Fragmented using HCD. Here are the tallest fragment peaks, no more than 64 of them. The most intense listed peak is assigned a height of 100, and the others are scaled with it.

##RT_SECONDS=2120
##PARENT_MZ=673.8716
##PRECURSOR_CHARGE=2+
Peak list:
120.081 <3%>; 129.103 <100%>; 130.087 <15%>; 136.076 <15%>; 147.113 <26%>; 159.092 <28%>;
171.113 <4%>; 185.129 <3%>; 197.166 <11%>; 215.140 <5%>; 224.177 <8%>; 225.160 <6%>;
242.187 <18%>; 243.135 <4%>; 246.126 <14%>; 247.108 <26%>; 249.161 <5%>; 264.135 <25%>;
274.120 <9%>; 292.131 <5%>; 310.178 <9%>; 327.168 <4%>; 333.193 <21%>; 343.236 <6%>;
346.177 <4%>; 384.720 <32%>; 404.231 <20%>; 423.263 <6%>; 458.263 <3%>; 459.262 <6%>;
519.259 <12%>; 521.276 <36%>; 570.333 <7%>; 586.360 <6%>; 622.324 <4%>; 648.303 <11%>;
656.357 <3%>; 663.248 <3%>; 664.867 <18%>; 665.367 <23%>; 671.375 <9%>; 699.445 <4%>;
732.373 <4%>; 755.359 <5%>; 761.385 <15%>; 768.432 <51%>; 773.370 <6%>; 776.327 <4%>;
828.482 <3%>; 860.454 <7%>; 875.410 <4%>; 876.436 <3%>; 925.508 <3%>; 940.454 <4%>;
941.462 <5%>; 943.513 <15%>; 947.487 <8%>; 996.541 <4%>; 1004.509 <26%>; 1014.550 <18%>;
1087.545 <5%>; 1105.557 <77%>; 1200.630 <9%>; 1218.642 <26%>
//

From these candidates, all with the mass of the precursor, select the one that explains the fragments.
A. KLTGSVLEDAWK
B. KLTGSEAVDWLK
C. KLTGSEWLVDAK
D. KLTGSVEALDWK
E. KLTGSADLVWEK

Candidate A.

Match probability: 0.99
Peak assignments:
y1-H2O 129.103
y1-NH3 130.087
y1 147.113
W immonium 159.092
internal-LT 215.140
b2-H2O 224.177
b2-NH3 225.160
b2 242.187
internal-LE 243.135
y2 333.193
b3 343.236
y3 404.231
y4 519.259
b6 586.360
y5 648.303
parent-H2O 2+ 664.867
parent-H2O 2+ iso1 665.367
b7 699.445
y6 761.385
b8 828.482
y7 860.454
b9-H2O 925.508
b9 943.513
y8 947.487
b10-H2O 996.541
y9 1004.509
b10 1014.550
y10-H2O 1087.545
y10 1105.557
b11 1200.630
y11 1218.642